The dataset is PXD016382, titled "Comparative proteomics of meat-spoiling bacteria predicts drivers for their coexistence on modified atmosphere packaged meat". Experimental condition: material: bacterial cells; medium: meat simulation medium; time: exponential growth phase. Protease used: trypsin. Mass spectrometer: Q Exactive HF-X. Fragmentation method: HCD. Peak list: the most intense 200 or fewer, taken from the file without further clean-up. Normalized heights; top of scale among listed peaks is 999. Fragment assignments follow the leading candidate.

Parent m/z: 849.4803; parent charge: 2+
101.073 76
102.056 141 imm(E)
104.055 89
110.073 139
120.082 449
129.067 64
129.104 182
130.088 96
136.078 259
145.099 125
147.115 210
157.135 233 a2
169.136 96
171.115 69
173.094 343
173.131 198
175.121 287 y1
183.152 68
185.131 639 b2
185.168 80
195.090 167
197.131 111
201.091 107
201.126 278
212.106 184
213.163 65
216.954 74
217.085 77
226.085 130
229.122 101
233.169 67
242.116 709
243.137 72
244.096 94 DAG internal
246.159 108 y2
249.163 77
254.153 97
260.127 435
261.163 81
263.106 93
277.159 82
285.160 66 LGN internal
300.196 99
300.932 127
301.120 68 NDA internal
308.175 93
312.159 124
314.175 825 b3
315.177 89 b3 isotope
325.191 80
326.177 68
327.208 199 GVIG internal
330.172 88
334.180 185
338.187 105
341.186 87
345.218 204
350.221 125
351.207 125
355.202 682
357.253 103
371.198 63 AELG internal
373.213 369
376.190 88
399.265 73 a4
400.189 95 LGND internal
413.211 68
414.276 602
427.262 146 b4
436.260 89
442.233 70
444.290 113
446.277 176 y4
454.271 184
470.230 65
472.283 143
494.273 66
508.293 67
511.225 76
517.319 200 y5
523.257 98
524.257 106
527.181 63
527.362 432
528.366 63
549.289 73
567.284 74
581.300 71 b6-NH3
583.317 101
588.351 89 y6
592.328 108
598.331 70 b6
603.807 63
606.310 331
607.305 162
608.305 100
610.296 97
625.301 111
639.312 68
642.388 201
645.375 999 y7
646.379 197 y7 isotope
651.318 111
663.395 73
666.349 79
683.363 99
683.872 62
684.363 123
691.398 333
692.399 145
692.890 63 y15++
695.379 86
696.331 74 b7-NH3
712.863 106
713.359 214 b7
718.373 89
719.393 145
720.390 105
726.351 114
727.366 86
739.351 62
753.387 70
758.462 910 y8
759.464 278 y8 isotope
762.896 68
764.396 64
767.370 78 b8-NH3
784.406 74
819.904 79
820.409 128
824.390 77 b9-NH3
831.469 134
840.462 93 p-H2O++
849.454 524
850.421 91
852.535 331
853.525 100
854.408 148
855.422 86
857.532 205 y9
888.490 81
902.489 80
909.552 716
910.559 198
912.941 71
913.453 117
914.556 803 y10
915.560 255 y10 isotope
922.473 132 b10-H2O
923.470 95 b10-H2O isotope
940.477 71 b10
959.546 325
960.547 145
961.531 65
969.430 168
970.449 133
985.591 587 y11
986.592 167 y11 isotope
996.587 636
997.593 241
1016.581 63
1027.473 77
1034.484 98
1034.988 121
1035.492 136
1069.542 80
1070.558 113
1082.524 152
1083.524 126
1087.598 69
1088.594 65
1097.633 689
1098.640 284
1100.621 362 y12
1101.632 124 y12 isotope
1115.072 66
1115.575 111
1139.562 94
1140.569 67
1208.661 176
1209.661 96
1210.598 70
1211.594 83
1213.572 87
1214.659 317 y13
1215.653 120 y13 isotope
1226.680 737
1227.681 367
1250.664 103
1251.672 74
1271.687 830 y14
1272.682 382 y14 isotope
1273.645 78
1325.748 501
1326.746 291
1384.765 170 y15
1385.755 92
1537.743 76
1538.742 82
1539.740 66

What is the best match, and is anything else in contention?
LAELGNDAGVIGAASLAR - 0.90
Probably co-isolated: VAYLYQPYNPSILR (2+), giving b2 at 171.115 | b3 at 334.180 | y8 at 959.546 | y9 at 1087.598 | y10 at 1250.664